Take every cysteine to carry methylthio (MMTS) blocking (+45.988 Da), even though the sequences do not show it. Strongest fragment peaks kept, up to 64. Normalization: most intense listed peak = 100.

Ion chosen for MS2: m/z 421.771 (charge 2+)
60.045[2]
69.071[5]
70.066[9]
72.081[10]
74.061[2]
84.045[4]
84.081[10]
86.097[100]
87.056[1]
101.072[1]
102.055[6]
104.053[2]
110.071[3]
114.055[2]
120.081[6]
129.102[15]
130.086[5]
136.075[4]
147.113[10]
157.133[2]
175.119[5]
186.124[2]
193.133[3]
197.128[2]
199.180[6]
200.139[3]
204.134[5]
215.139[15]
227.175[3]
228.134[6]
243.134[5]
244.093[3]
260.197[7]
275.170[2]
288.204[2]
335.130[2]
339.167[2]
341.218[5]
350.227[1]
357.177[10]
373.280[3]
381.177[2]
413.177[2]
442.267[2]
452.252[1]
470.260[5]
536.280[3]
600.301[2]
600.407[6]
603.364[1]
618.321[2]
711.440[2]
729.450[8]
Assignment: IENLIIK
Estimated probability: 0.35
Other candidates: IENIIIK (confidence 0.35); IENLILK (confidence 0.20); LENILLK (confidence 0.10)
I/L variants: identical fragment masses.
Precursor neutral mass: 841.527 Da
Identified fragments for the first candidate: 86.097 [immonium L/I]; 215.139 [a2]; 129.102 [y1-H2O]; 357.177 [b3]; 147.113 [y1]; 84.081 [immonium K-NH3]; 729.450 [y6]; 260.197 [y2]; 228.134 [NL internal]; 102.055 [immonium E]; 199.180 [LI-CO internal]; 600.407 [y5]; 341.218 [NLI internal]; 130.086 [y1-NH3]; 243.134 [b2]; 470.260 [b4]; 84.045 [immonium E-H2O]; 227.175 [LI internal]; 244.093 [EN internal]; 373.280 [y3]; 200.139 [NL-CO internal]; 339.167 [b3-H2O]; 442.267 [a4]; 711.440 [y6-H2O]; 87.056 [immonium N]; 452.252 [b4-H2O]

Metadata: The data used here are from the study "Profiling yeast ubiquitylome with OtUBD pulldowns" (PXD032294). Species of origin: Saccharomyces cerevisiae. Recorded for this sample: material: whole cell lysate, affinity pulldown eluate; medium: YPD; time: mid-exponential phase. Enzyme: trypsin. Instrument = Q Exactive.